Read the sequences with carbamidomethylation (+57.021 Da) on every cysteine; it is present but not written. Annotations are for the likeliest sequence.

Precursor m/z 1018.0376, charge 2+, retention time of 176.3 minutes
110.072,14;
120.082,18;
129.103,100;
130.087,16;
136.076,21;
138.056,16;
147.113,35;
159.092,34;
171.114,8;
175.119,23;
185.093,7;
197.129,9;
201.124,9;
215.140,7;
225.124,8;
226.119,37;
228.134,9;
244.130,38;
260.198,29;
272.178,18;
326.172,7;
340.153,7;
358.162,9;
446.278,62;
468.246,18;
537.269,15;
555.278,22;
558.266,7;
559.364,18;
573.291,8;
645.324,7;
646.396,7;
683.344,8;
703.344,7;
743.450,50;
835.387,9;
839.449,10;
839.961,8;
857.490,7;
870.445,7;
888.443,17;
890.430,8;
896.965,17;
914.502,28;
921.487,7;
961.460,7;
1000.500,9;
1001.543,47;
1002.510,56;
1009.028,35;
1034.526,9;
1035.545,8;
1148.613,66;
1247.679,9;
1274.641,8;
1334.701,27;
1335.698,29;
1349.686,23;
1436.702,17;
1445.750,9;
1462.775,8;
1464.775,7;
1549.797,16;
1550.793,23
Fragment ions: 129.103 (y1-H2O), 1148.613 (y10), 446.278 (y3), 743.450 (y6), 1001.543 (y9), 244.130 (internal DK), 147.113 (y1), 1009.028 (p-H2O++), 159.092 (imm W), 1335.698 (y12 M+1), 260.198 (y2), 914.502 (y8), 1334.701 (y12), 1550.793 (y14 M+1), 555.278 (b5-H2O), 120.082 (imm F), 559.364 (y4), 468.246 (b4-H2O), 888.443 (b16++), 896.965 (y16++), 130.087 (y1-NH3), 1549.797 (y14), 839.449 (y15++), 1445.750 (y13-NH3), 1247.679 (y11), 1034.526 (b9), 358.162 (b3), 201.124 (internal SI), 225.124 (b2-H2O), 573.291 (b5), 1462.775 (y13), 683.344 (b6-H2O), 185.093 (internal PS), 340.153 (b3-H2O), 215.140 (a2), 646.396 (y5), 857.490 (y7)
Rank 1: ELDKSQSVFSGNPSIWLK
Certainty: very strong, 99%
Molecular formula: C92H143N23O29
Cleavages seen: 16 of 17
Neutral mass: 2034.061 Da

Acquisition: The sample was prepared from Homo sapiens. Enzymatic digestion was performed using trypsin. Fragmentation: HCD.